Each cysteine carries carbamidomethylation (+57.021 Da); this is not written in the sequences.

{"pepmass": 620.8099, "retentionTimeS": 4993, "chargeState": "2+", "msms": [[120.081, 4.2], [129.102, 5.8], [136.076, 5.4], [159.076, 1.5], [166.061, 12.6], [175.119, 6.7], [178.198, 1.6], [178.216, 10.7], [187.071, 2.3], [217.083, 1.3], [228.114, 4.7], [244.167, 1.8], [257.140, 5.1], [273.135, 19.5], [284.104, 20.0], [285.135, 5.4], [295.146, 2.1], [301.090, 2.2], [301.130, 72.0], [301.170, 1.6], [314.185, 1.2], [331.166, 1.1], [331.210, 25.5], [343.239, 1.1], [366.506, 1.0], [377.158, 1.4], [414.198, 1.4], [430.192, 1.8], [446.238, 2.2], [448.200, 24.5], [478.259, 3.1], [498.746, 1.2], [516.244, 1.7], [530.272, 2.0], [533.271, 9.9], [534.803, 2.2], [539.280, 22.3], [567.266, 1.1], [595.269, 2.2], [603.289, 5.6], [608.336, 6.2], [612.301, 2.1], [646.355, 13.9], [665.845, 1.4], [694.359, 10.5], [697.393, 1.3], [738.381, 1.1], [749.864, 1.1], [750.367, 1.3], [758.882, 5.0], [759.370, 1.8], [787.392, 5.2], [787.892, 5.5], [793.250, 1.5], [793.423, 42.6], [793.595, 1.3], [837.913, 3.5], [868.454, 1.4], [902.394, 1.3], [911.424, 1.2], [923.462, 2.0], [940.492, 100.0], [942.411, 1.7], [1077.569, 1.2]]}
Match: YHFFISDGVR (confidence 99%)
Mods: none
Chemical formula: C59H81N15O15
Theoretical neutral mass: 1239.6037 Da
Explained intensity: 73%
Bonds covered: 8 of 9
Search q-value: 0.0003
Termini: one end was not made by the enzyme
Order not shown by the fragments: G8-V9
Marked peaks: Imm-F = 120.081; Imm-Y = 136.076; y1 = 175.119; internal HF-CO = 257.140; a2 = 273.135; internal HF = 285.135; internal FF = 295.146; b2 = 301.130; y3-NH3 = 314.185; y3 = 331.210; b3-H2O = 430.192; y4 = 446.238; b3 = 448.200; y5-NH3 = 516.244; y9-H2O^2+ = 530.272; y5 = 533.271; y9^2+ = 539.280; b4 = 595.269; prec-NH3^2+ = 612.301; y6 = 646.355; y7 = 793.423; y8-NH3 = 923.462; y8 = 940.492

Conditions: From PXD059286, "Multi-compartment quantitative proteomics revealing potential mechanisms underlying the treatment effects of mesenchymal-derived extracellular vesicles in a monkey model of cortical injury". Sampled organism(s): Macaca mulatta. Conditions of this sample: material: depleted plasma; health: cortical injury of primary motor cortex; time: 14 days after injury (before second infusion). Digest: trypsin. Mass spectrometer: Orbitrap Fusion Lumos. Fragmentation method: HCD.